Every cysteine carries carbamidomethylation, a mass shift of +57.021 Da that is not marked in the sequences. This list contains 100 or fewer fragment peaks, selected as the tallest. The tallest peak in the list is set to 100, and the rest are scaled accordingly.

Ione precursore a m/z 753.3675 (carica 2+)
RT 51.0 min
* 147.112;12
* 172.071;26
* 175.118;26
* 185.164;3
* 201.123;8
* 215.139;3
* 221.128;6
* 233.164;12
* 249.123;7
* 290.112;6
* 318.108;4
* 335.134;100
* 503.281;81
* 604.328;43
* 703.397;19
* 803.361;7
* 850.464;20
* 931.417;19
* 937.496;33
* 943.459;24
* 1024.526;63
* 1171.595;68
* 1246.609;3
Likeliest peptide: NGYFSSFVTPSTAK (prob. 0.99)
Formula: C69H100N16O22
Matched intensity: 81%
Cleavages seen: 9 of 13
Precursor neutral mass: 1504.720 Da
Order not shown by the fragments: N1-G2, P10-A13
Labelled peaks: {"y1": 147.112, "y5": 503.281, "y6": 604.328, "y7": 703.397, "y8": 850.464, "y9": 937.496, "y10": 1024.526, "y11": 1171.595, "b2": 172.071, "b3": 335.134, "y2-NH3": 201.123, "b3-NH3": 318.108}

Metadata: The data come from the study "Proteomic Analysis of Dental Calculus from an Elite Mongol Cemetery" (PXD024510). Conditions of this sample: organism: Homo sapiens; material: dental calculus (archaeological); extract: SP3 protein extraction, trypsin digest. Digest: trypsin. Spectra were acquired on Q Exactive.